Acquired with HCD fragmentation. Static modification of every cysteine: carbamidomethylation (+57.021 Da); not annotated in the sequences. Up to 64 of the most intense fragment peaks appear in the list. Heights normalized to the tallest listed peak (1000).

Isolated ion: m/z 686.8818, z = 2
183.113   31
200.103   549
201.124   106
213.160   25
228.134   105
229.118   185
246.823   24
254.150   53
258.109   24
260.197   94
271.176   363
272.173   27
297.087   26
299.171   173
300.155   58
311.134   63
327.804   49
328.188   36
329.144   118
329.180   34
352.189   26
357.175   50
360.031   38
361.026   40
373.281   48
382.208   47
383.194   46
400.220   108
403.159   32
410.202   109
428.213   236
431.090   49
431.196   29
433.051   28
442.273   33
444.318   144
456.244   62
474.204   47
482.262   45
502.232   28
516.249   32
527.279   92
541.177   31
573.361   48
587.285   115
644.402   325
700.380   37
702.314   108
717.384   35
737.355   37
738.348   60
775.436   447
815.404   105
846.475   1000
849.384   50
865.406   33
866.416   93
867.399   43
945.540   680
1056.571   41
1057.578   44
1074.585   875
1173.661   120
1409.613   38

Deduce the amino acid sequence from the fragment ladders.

Precursor m/z 686.8818, charge 2+, neutral mass 1371.749 Da.

Reading from the C-terminal end, the y series starts at water plus a proton (19.018):
y2 260.197: +241.179 = a gap consistent with K + L/I
y3 373.281: +113.084 = L/I
y4 444.318: +71.037 = A
y5 573.361: +129.043 = E
y6 644.402: +71.041 = A
y7 775.436: +131.034 = M
y8 846.475: +71.039 = A
y9 945.540: +99.065 = V
y10 1074.585: +129.045 = E
y11 1173.661: +99.076 = V
The gap from the last y ion to the whole peptide (MH+) is 199.10, which corresponds to a gap consistent with A + Q

b-ion series, N-terminus onward, starting at 1.007 (a proton):
b ion 200.103: +199.096 = a gap consistent with A + Q
b ion 299.171: +99.068 = V
b ion 428.213: +129.042 = E
b ion 527.279: +99.066 = V

Partial sequence: [gap 199.096]VEVAMAEAL[gap 241.179]. L = Leu or Ile.

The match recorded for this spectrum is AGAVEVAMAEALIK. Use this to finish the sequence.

199.096 Da is AGA, whose residues add up to 199.096.
241.179 Da is IK, whose residues add up to 241.179.
The peptide's calculated mass is 1371.743 Da.

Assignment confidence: 0.99
Peak labels: 846.48: y(8) | 1074.59: y(10) | 945.54: y(9) | 200.10: b(3) | 775.44: y(7) | 271.18: a(4) | 644.40: y(6) | 428.21: b(5) | 229.12: internal VE | 299.17: b(4) | 444.32: y(4) | 1173.66: y(11) | 410.20: b(5)-H2O | 400.22: a(5) | 201.12: internal VE-CO | 228.13: internal GAV | 260.20: y(2) | 527.28: b(6) | 300.16: internal AVE | 357.18: internal GAVE | 573.36: y(5) | 373.28: y(3) | 1057.58: y(10)-H2O isotope | 1056.57: y(10)-H2O | 328.19: internal VEV | 431.20: internal EVAM